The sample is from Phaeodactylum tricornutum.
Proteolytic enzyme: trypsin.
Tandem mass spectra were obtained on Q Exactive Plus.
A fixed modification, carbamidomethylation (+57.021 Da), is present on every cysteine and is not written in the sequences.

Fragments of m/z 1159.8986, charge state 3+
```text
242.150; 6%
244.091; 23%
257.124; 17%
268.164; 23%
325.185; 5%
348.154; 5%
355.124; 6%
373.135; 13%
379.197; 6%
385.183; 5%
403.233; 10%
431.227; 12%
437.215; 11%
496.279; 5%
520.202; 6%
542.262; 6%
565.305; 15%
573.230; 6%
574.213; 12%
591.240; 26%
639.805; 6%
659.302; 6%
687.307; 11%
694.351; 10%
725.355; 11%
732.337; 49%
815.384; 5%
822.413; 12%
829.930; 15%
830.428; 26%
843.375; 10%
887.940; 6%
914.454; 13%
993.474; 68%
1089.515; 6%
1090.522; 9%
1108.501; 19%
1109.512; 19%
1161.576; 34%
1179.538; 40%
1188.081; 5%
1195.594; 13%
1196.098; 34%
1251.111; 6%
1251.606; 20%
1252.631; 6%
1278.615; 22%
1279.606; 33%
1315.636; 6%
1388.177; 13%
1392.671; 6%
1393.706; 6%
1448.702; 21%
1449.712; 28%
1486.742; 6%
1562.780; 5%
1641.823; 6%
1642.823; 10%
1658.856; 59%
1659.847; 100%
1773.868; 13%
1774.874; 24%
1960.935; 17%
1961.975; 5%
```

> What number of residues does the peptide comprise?
Residues: 31.

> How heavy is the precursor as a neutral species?
It comes to 3476.674 Da, via (m/z − 1.00728) × 3.

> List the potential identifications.
AFENEIGAQQPLGYWDPLGLVADGNQEKFDR (0.99)

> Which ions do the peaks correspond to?
mz,ion
242.15,IGA internal
244.09,ADG internal
257.12,GAQ internal
268.16,PLG internal
348.15,b3
355.12,ENE-H2O internal
373.14,ENE internal
385.18,GAQQ internal
431.23,PLGY internal
437.22,y3
520.20,FENE internal
565.31,y4
573.23,b5-H2O
574.21,b5-NH3
591.24,b5
639.81,y11^2+
687.31,b6-NH3
694.35,y5
732.34,PLGYWD internal
822.41,y6
829.93,y15^2+
830.43,y15^2+ isotope
993.47,y8
1090.52,y19^2+
1108.50,y9
1109.51,y9 isotope
1179.54,y10
1195.59,y21^2+
1196.10,y21^2+ isotope
1251.11,y22-NH3^2+
1278.62,y11
1448.70,y13
1449.71,y13 isotope
1641.82,y15-NH3
1642.82,y15-NH3 isotope
1658.86,y15
1659.85,y15 isotope
1773.87,y16
1774.87,y16 isotope

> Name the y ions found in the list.
y3, y4, y5, y6, y8, y9, y10, y11, y13, y15, y16, y19 and y21.

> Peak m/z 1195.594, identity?
The peak at m/z 1195.594 comes from y21^2+, that is, the last 21 residues (PLGYWDPLGLVADGNQEKFDR), charge 2+.